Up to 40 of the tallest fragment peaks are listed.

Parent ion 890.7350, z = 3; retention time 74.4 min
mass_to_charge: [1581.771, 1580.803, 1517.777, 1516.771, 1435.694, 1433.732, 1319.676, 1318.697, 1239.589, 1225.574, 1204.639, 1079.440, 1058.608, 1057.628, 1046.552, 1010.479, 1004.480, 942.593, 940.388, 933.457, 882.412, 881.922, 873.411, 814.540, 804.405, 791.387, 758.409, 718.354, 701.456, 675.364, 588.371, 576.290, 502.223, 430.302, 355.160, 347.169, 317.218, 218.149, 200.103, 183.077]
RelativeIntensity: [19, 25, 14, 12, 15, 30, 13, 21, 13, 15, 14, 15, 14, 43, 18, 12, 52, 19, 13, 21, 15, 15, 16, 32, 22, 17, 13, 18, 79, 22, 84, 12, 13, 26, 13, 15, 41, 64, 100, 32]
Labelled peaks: 576.29 y5 | 675.36 y6 +V | 804.41 y7 +E | 933.46 y8 +E | 1004.48 y9 +A | 940.39 y17^2 | 791.39 b7
Candidate: VATYDLQPEMSC(+57.02)DGVAEEVC(+57.02)AGIR
How sure: 90%
Other possibilities: n/a
Precursor mass error: +2.3 ppm
Share of listed intensity explained: 15%
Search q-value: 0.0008

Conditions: Digestion enzyme: trypsin. Instrument used: Q Exactive HF-X. Fragmentation used: HCD.